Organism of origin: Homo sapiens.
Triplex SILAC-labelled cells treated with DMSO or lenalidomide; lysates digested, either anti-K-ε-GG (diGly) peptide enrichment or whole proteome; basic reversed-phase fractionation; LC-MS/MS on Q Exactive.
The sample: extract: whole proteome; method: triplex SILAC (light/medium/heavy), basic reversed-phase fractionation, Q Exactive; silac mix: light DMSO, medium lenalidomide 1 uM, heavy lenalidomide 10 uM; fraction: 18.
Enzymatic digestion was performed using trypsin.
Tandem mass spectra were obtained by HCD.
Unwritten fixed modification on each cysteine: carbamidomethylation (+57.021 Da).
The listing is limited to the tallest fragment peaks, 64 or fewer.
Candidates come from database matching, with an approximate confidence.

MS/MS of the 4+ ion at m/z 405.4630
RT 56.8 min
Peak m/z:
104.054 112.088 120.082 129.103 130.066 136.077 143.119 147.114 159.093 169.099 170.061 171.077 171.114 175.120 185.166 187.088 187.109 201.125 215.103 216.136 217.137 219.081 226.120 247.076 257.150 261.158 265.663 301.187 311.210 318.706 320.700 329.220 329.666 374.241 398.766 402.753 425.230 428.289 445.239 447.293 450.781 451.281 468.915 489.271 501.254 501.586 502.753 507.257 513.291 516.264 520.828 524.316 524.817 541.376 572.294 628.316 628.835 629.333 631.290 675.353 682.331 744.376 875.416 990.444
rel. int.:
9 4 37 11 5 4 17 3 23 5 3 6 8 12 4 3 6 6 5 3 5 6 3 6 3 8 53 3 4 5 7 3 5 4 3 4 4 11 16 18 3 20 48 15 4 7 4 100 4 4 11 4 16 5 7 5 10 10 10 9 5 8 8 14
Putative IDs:
1) VDMLRDIMDAQRR (0.99)
PTMs: none
Calculated mass: 1617.8079 Da
Intensity explained: 47%
Protein: Signal recognition particle receptor subunit alpha (SRPRA, P08240)
Precursor neutral mass: 1617.823 Da
Ions assigned: 507.257: y12 3+; 265.663: y4 2+; 468.915: y11 3+; 445.239: y7 2+; 175.120: y1; 629.333: y10-NH3 2+ isotope; 628.835: y10-NH3 2+; 104.054: Imm-M; 572.294: y9-NH3 2+; 219.081: internal-DM-CO; 187.109: a2; 247.076: internal-DM; 628.316: y5-NH3; 215.103: b2; 513.291: y4-NH3; 516.264: internal-DMLR; 425.230: y10 3+; 112.088: Imm-R-NH3; 502.753: y8 2+; 257.150: y4-NH3 2+